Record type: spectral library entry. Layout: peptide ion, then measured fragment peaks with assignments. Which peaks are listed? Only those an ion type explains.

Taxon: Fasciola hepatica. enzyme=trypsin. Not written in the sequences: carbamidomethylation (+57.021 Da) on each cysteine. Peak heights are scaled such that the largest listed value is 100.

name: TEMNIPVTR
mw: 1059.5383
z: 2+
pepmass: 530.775
mz: [203.100,231.100,375.237,472.290,476.183,572.233,589.269,699.421,813.430,830.455,959.495,1060.547]
int: [17,30,6,100,16,8,22,27,5,51,5,66]
annotation: ["a2","b2","y3","y4","b4","b5-17","b5","y6","y7-17","y7","y8","precursor"]
Match confidence: 99%

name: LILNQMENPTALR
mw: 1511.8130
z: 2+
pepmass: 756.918
mz: [199.181,227.172,288.203,340.261,359.236,454.300,540.311,557.339,582.358,671.395,713.402,748.407,800.436,931.463,1041.526,1059.518,1173.567,1269.617,1286.662,1512.825]
int: [36,44,15,22,11,17,11,87,30,30,10,35,81,54,18,57,21,11,73,100]
annotation: ["a2","b2","y2","b3","y3","b4","y5-17","y5","b5","y6","b6","precursor-17^2","y7","y8","y9-18","y9","y10","y11-17","y11","precursor"]
Match confidence: 99%

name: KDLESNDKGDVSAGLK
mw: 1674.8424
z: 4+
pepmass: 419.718
mz: [129.103,130.086,147.116,216.098,226.117,238.151,242.188,244.129,260.200,317.219,357.213,388.256,457.276,468.240,475.286,542.751,543.235,573.288,746.404,802.350,971.518,1102.496,1173.576,1183.559,1190.620,1201.581,1270.605,1288.596]
int: [22,11,12,8,12,8,8,11,20,76,28,88,21,9,86,14,15,21,8,26,15,100,20,25,15,68,38,28]
annotation: ["y1-18","y1-17","y1","int. SAG","b2-18","y5^2","y2-18","b2","y2","y3","b3","y4","y5-18","b4-18","y5","b10-18^2","b10-17^2","b5","y8","b7","y10-18","b10","y12-17","b11-18","y12","b11","b12-18","b12"]
Match confidence: 99%

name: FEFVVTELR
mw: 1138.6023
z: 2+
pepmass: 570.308
mz: [120.082,249.123,277.118,288.204,518.296,617.364,716.434,863.514,992.542]
int: [16,54,59,15,39,100,74,55,20]
annotation: ["immonium F","a2","b2","y2","y4","y5","y6","y7","y8"]
Match confidence: 99%